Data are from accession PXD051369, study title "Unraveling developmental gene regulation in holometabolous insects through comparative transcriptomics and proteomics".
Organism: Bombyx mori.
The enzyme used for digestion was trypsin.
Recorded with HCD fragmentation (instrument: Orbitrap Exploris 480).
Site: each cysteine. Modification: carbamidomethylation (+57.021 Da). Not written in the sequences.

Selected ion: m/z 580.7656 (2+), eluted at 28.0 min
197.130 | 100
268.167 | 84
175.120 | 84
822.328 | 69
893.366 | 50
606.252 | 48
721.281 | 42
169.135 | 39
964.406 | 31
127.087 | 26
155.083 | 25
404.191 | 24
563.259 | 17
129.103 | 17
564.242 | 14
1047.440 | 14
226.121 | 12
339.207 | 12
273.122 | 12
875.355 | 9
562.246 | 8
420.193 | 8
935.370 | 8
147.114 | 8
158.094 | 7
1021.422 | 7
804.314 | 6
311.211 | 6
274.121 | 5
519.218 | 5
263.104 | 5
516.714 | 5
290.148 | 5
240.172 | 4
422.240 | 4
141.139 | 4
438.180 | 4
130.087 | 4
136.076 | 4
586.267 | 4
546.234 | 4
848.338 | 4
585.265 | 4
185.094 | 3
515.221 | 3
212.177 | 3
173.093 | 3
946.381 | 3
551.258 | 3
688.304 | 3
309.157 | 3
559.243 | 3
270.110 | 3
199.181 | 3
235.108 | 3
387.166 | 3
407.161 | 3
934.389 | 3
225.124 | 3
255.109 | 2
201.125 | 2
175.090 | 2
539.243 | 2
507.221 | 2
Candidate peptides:
* [Delta:H(2)C(2)]-LGAATDSDNDR	strong
Modified residues: an acetaldehyde adduct on the N-terminus | Calculated mass: 1159.5105 Da | Mass error: +5.3 ppm | Matched intensity: 75% | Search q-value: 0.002 | Source protein: 30K protein 8 (100146102, H9J4M4) | Protein's organism: Bombyx mori
Assignments: 175.120 y1, 290.148 y2, 404.191 y3, 519.218 y4, 606.252 y5, 721.281 y6, 822.328 y7, 893.366 y8, 964.406 y9, 1021.422 y10, 197.130 b2, 268.167 b3, 339.207 b4, 158.094 y1-NH3, 273.122 y2-NH3, 387.166 y3-NH3, 804.314 y7-H2O, 875.355 y8-H2O, 438.180 y8-H2O(2+), 422.240 b5-H2O, 169.135 a2, 240.172 a3, 311.211 a4, 155.083 internal-AT-H2O, 173.093 internal-AT